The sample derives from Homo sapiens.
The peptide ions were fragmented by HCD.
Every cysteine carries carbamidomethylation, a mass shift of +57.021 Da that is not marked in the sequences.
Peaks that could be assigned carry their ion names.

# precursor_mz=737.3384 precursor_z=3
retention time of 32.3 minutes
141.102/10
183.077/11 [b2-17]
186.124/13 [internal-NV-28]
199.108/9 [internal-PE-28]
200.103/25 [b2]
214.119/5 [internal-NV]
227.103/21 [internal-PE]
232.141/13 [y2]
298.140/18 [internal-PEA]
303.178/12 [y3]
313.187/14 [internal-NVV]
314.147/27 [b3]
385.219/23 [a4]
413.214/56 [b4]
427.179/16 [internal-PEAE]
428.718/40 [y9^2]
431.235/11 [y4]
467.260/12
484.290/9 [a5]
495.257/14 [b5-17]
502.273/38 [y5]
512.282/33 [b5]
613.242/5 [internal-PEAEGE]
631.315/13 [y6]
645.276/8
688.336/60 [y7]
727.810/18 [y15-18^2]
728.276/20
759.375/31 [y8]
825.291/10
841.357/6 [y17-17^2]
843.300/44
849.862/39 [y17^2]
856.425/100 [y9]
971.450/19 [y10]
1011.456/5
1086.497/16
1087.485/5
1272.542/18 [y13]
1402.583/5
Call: AQNVVPEAEGEDDPAGEAQAGR - 99%
PTMs: none | Mass error: +2.3 ppm | Share of listed intensity explained: 84% | Bonds covered: 14 of 21 | Protein: RCC1 domain-containing protein 1 (RCCD1, A6NED2) | Protein positions: 112-133 | Taxon: Homo sapiens